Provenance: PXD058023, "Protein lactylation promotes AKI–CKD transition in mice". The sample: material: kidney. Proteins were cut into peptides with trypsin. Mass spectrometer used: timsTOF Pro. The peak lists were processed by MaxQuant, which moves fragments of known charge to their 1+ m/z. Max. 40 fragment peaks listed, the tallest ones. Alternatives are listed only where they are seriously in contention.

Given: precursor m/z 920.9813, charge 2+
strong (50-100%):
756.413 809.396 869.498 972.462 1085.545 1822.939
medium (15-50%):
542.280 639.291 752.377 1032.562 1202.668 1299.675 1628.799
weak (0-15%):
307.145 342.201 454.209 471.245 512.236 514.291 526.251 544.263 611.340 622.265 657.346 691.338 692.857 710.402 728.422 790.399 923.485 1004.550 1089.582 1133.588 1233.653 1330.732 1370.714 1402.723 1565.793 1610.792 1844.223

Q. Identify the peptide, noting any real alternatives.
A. LVEEAK[+86.0368]LYGIQGFC[+57.0215]K - 0.90

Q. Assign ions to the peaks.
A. {"y2": 307.15, "b3": 342.20, "y3": 454.21, "b4": 471.25, "b5": 542.28, "internal EEAK[+86.0368]": 544.26, "y5-NH3": 622.27, "y5": 639.29, "b11-NH3 2+": 657.35, "a6": 728.42, "y6": 752.38, "b6": 756.41, "y7": 809.40, "b7": 869.50, "y8": 972.46, "b8": 1032.56, "y9": 1085.55, "b9": 1089.58, "b10": 1202.67, "y10": 1299.68, "b11": 1330.73, "y11": 1370.71, "y13-H2O": 1610.79, "y13": 1628.80}

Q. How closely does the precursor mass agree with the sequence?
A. Calc. m/z 920.9793, error +2.2 ppm.